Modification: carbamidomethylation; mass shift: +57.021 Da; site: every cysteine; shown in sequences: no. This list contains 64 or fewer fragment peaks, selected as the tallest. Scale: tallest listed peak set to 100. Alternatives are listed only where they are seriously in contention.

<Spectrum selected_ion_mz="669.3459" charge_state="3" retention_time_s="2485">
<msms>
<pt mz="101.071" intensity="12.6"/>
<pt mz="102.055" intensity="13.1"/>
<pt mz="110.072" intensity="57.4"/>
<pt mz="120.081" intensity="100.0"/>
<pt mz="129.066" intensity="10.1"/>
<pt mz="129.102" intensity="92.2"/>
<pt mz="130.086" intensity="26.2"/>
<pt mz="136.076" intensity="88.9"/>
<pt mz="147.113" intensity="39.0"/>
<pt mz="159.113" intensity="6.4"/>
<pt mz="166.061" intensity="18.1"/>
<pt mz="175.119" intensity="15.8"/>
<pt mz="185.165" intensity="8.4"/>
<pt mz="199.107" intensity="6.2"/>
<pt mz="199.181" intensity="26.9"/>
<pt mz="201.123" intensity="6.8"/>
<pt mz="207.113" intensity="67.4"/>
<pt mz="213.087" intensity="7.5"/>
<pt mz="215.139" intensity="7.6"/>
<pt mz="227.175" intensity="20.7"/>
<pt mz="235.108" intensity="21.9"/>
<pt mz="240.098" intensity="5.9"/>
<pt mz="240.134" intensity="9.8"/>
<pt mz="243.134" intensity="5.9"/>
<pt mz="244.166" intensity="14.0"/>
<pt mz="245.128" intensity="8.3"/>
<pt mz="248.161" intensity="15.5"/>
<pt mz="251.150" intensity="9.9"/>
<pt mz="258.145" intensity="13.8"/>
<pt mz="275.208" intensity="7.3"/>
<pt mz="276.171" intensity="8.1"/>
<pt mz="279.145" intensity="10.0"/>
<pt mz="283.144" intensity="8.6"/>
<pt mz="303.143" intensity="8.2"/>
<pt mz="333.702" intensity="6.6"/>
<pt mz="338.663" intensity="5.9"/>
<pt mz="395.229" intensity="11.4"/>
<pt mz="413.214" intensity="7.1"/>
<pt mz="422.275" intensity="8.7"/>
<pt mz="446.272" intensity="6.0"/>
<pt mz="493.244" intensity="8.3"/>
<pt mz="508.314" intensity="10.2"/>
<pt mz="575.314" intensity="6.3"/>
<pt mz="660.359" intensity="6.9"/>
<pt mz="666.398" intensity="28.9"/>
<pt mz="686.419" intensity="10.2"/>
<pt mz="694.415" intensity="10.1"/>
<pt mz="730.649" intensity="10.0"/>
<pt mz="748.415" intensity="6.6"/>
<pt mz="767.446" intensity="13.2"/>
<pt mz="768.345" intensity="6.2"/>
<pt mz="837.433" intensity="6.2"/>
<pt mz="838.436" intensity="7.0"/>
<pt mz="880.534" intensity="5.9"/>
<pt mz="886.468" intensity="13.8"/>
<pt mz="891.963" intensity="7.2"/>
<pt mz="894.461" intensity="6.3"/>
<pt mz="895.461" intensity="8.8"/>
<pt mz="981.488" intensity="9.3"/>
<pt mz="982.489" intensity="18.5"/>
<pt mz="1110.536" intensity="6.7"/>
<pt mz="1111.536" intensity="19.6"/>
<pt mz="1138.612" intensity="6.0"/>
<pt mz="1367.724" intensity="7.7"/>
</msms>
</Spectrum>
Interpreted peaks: 120.081 [immonium F]; 129.102 [y1-H2O+]; 136.076 [immonium Y]; 207.113 [a2+]; 147.113 [y1+]; 666.398 [y5+]; 130.086 [y1-NH3+]; 235.108 [b2+]; 886.468 [y14++]; 258.145 [int(EK)]; 767.446 [y6+]; 102.055 [immonium E]; 101.071 [immonium Q]; 240.134 [int(EK-H2O)]; 422.275 [y3+]; 245.128 [int(PF)]; 493.244 [int(TPFF)]; 276.171 [int(FK)]; 1367.724 [y11+]; 215.139 [int(LT)]; 275.208 [y2+]; 748.415 [y12++]; 333.702 [y5++]; 199.107 [int(TP)]; 1138.612 [y9+]; 880.534 [y7+]; 243.134 [int(EL)]
Peptide matches:
1. AYFEKTQEELTPFFKK: near certain
Error: -1.9 ppm; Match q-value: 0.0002; Precursor neutral mass: 2005.016 Da; Residues whose order the peaks leave open: A1-Y2, F3-E4, T6-Q7, P12-F13

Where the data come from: Protease used: trypsin. The instrument in this experiment was Q Exactive HF-X.